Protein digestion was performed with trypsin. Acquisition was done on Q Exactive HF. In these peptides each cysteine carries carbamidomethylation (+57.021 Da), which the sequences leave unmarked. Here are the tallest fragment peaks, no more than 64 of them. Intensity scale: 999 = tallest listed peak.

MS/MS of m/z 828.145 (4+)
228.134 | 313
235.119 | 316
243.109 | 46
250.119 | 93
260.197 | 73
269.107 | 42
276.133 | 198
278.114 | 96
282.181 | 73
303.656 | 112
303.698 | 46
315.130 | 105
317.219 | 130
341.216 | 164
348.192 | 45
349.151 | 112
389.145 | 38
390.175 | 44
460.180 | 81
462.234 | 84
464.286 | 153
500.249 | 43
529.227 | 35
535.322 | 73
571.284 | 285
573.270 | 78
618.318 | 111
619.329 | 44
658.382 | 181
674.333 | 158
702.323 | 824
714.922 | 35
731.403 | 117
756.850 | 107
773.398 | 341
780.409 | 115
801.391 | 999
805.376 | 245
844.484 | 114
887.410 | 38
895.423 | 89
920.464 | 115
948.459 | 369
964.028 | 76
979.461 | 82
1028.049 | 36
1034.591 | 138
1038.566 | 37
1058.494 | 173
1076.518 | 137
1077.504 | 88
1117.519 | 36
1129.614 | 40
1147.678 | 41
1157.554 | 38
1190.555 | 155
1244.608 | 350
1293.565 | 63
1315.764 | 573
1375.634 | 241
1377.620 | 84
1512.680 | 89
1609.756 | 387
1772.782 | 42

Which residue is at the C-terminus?
K, lysine.

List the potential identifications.
DRDIAMVFQNYALYPHMSVYDNMAFGLK
Confidence in the match: high, 99%

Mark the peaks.
  260.197 y2
  317.219 y3
  464.286 y4
  535.322 y5
  780.409 y7
  895.423 y8
  1058.494 y9
  1157.554 y10
  1244.608 y11
  1375.634 y12
  1512.680 y13
  756.850 y13++
  1609.756 y14
  805.376 y14++
  1117.519 y19++
  500.249 b4
  571.284 b5
  702.323 b6
  801.391 b7
  948.459 b8
  1076.518 b9
  1190.555 b10
  674.333 a6
  773.398 a7
  920.464 a8
  235.119 int PH
  243.109 int QN
  250.119 int NY-CO
  269.107 int HM
  276.133 int FQ
  278.114 int NY
  348.192 int YAL
  349.151 int NYA
  390.175 int FQN
  462.234 int NYAL

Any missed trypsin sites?
The chain stayed uncut after R2, which makes 1.

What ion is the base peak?
Identity of m/z 801.391: b7 - the first 7 residues (DRDIAMV), charge 1+.